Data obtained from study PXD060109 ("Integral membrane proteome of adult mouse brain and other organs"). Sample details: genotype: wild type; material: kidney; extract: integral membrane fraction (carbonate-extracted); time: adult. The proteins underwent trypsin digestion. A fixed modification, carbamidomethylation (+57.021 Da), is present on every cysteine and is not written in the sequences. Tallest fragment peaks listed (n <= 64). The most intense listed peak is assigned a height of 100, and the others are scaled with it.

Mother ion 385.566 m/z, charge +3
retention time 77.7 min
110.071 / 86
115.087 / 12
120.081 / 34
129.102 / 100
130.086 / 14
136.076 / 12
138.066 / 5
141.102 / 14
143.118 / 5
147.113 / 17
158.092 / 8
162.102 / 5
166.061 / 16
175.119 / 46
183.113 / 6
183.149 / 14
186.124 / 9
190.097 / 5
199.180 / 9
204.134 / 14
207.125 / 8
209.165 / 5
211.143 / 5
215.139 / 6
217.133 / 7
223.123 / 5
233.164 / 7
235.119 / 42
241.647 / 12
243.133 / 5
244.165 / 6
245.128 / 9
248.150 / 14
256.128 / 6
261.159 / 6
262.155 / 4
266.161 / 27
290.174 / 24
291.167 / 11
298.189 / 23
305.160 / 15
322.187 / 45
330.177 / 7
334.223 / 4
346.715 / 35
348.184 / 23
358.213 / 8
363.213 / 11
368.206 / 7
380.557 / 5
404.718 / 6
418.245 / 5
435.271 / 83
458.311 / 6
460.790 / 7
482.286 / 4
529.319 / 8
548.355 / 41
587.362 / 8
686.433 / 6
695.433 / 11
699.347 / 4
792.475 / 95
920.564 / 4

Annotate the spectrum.
* 792.48 = y6
* 110.07 = imm(H)
* 435.27 = y3
* 175.12 = y1
* 322.19 = y2
* 235.12 = b2
* 548.36 = y4
* 120.08 = imm(F)
* 266.16 = internal-HK
* 305.16 = y2-NH3
* 363.21 = b3
* 245.13 = internal-PF
* 358.21 = internal-PFL
* 529.32 = y8^2
* 158.09 = y1-NH3
* 207.13 = a2
* 217.13 = internal-PF-CO
* 233.16 = internal-FL-CO
* 460.79 = y7^2
* 261.16 = internal-FL
* 418.25 = y3-NH3
* 920.56 = y7

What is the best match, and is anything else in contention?
PHKPFLLFR - secure, 99%

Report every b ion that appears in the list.
b2 and b3.

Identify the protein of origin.
Long-chain fatty acid transport protein 2 (Slc27a2, O35488), residues 67 to 75.